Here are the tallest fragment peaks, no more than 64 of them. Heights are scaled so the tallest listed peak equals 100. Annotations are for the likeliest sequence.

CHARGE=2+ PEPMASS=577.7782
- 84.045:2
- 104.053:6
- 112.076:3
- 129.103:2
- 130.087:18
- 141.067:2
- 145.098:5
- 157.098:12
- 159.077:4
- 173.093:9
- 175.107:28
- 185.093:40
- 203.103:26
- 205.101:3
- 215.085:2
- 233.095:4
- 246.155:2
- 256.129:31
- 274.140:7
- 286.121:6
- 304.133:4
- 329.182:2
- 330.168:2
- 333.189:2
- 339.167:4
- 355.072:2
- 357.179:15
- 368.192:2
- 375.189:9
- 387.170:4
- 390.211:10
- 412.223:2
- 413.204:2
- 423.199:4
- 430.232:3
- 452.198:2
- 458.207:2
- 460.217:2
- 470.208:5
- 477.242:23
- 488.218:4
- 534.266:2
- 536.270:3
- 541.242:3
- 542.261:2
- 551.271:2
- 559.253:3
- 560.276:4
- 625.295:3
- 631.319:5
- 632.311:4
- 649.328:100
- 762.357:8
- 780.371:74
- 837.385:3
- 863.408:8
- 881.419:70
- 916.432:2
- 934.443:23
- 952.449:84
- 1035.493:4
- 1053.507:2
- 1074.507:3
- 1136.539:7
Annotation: {"104.053": "imm. M", "141.067": "internal SA-H2O", "145.098": "internal TA-CO", "159.077": "internal SA", "173.093": "internal TA", "175.107": "a2", "185.093": "b2-H2O", "203.103": "b2", "205.101": "internal TM-CO", "215.085": "internal TM-H2O", "233.095": "internal TM", "246.155": "y2", "256.129": "b3-H2O", "274.140": "b3", "286.121": "internal ATM-H2O", "304.133": "internal ATM", "333.189": "y3", "357.179": "b4-H2O", "375.189": "b4", "390.211": "y4", "460.217": "y5-NH3", "477.242": "y5", "488.218": "b5-H2O", "559.253": "b6-H2O", "560.276": "y6-H2O", "631.319": "y7-H2O", "649.328": "y7", "762.357": "y8-H2O", "780.371": "y8", "863.408": "y9-H2O", "881.419": "y9", "934.443": "y10-H2O", "952.449": "y10", "1035.493": "y11-H2O", "1053.507": "y11"}
Proposed peptide: TTATMATSGSAR
Confidence in the match: 0.99
Elemental formula: C44H79N15O19S
Calculated monoisotopic mass: 1153.5397 Da
Error: +1.8 ppm
Intensity explained: 86%
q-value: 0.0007
Protein: Eukaryotic initiation factor 4A-III (EIF4A3, P38919)
Residues: 3-14
Taxon: Homo sapiens
Precursor neutral mass: 1153.542 Da

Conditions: The analysed material came from Homo sapiens. A protease was not used on the sample before the peptides were measured. The spectra were recorded on orbitrap.